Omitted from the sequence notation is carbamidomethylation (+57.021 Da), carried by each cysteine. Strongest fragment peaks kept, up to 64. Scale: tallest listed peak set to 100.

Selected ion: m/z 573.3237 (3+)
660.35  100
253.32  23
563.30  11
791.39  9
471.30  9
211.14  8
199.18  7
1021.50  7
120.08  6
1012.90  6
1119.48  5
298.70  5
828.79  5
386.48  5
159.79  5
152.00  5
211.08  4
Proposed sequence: ILPLFIMVMPGMISR
Conf.: 0.90
Molecular formula: C80H136N18O17S3; Calculated mass: 1716.9493 Da; Error: -0.0 ppm; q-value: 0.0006; Organism: Nematostella vectensis; Observed mass: 1716.949 Da
Explained peaks:
y5: 563.30
y6 +P: 660.35
y7 +M: 791.39
y9 +MV: 1021.50
a2: 199.18
int. LP: 211.14
int. LPLF: 471.30
imm. F: 120.08

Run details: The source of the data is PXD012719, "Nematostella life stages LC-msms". The sample originates from Nematostella vectensis. Enzyme: trypsin. The spectra were recorded on Q Exactive. The peak lists were processed by MaxQuant, which moves fragments of known charge to their 1+ m/z.